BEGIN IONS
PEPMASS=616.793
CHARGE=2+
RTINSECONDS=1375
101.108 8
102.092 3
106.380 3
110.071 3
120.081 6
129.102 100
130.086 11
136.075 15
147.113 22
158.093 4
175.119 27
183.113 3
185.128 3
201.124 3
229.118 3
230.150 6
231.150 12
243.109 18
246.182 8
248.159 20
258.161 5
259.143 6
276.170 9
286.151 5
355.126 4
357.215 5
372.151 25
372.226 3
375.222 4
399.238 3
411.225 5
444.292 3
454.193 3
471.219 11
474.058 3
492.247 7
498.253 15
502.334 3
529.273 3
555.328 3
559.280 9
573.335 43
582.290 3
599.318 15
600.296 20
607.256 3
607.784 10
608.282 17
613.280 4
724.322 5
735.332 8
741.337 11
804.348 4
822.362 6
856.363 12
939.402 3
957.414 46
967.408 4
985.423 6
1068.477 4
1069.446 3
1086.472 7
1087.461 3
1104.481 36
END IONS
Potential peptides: {"KFTDQDSYTK": "secure"}
Modifications: none; Formula: C54H81N13O20; Calculated mass: 1231.5721 Da; Share of listed intensity explained: 62%; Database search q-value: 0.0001; From protein: Myb-like domain-containing protein (AXG93_3102s1010, A0A176WA73); Residues: 280-289; Organism: Marchantia polymorpha; Neutral mass: 1231.571 Da
Marked peaks: 101.108: a1 | 120.081: immonium F | 129.102: y1-H2O | 130.086: y1-NH3 | 136.075: immonium Y | 147.113: y1 | 230.150: y2-H2O | 248.159: y2 | 258.161: b2-H2O | 259.143: b2-NH3 | 276.170: b2 | 411.225: y3 | 492.247: b4 | 498.253: y4 | 607.784: precursor-H2O(2+) | 608.282: precursor-NH3(2+) | 613.280: y5 | 724.322: y6-NH3 | 735.332: b6 | 741.337: y6 | 804.348: b7-H2O | 822.362: b7 | 856.363: y7 | 939.402: y8-H2O | 957.414: y8 | 967.408: b8-H2O | 985.423: b8 | 1068.477: b9-H2O | 1069.446: b9-NH3 | 1086.472: b9 | 1087.461: y9-NH3 | 1104.481: y9

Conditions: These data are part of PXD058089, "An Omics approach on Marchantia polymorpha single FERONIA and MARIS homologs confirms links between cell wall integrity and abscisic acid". Source species: Marchantia polymorpha. Sample conditions: run type: fraction series; material: thallus with rhizoids; pooled conditions: Tak-1, Tak-2, Mpfer-1, Mpmri-1; extract: strong cation exchange fractionation; fraction: SCX fraction 7. Digestion: trypsin. Which instrument and fragmentation? Q Exactive Plus and HCD.